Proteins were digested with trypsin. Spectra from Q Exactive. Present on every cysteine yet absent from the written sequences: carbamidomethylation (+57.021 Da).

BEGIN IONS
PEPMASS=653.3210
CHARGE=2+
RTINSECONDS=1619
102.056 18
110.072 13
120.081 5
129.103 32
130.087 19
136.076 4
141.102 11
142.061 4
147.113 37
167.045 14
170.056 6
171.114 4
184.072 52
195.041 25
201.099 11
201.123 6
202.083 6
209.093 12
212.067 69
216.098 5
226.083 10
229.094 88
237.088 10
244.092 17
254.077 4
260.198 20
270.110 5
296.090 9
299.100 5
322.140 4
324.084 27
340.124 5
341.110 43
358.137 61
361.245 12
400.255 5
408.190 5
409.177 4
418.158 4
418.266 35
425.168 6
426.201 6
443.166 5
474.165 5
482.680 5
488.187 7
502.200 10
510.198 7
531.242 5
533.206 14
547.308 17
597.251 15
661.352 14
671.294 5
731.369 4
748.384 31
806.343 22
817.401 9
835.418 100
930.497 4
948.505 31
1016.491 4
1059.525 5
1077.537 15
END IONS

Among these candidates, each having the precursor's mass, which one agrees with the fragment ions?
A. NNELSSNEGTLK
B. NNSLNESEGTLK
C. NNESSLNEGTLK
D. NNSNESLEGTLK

A, peptide NNELSSNEGTLK.

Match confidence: confident
Ions assigned:
y8+ 835.418
b2+ 229.094
b2-NH3+ 212.067
b3+ 358.137
int(SN-H2O) 184.072
b3-NH3+ 341.110
y1+ 147.113
y4+ 418.266
y1-H2O+ 129.103
y9+ 948.505
y7+ 748.384
y2+ 260.198
y1-NH3+ 130.087
E immonium 102.056
int(NE) 244.092
y5+ 547.308
y10+ 1077.537
y6+ 661.352
y3+ 361.245
a2+ 201.099
int(NE-H2O) 226.083
y8-H2O+ 817.401
int(SN) 202.083
int(LS) 201.123
y10-H2O+ 1059.525
y4-H2O+ 400.255
b3-H2O+ 340.124
int(NE-CO) 216.098
y9-H2O+ 930.497
int(SSNE) 418.158